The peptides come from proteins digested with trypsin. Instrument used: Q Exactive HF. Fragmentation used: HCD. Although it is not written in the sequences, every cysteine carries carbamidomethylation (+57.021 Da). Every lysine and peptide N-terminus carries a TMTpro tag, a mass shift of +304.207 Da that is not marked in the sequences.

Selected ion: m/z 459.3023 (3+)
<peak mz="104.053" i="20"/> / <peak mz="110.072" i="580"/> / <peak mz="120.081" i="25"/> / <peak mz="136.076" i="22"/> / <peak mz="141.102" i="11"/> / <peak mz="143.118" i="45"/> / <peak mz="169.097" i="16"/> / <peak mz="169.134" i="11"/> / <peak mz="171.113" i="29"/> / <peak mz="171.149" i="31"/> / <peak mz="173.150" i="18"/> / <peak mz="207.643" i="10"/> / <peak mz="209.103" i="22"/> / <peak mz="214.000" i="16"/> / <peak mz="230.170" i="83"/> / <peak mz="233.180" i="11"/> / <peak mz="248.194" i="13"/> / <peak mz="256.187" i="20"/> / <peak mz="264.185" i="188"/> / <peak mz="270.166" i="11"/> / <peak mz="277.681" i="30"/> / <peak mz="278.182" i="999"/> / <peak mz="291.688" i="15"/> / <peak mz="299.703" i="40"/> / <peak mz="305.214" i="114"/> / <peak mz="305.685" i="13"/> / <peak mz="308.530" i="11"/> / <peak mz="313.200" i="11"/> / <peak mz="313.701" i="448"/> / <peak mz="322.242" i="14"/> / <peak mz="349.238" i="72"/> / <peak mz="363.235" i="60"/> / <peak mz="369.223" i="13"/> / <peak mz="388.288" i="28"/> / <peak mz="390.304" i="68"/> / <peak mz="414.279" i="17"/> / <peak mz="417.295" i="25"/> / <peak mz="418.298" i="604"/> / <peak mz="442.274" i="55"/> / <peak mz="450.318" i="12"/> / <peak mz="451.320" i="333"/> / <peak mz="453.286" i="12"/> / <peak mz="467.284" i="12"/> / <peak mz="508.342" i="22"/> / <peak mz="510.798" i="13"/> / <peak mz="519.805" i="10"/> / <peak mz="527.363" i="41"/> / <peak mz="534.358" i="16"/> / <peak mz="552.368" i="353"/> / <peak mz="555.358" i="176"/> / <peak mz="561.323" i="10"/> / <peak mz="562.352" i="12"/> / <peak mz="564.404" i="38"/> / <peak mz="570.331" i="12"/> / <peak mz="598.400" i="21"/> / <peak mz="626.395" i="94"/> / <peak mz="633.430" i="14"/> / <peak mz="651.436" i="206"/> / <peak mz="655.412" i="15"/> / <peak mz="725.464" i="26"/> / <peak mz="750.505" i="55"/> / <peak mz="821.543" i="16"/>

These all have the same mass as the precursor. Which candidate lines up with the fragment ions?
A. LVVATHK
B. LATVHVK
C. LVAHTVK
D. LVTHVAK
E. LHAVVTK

E; LHAVVTK.

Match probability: 99%
Peak assignments:
451.320 y1
552.368 y2
651.436 y3
750.505 y4
821.543 y5
418.298 b1
555.358 b2
278.182 b2++
626.395 b3
313.701 b3++
725.464 b4
363.235 b4++
534.358 y2-H2O
633.430 y3-H2O
390.304 a1
527.363 a2
598.400 a3
143.118 AV-CO internal
171.113 AV internal
209.103 HA internal
110.072 imm H
305.214 whole tag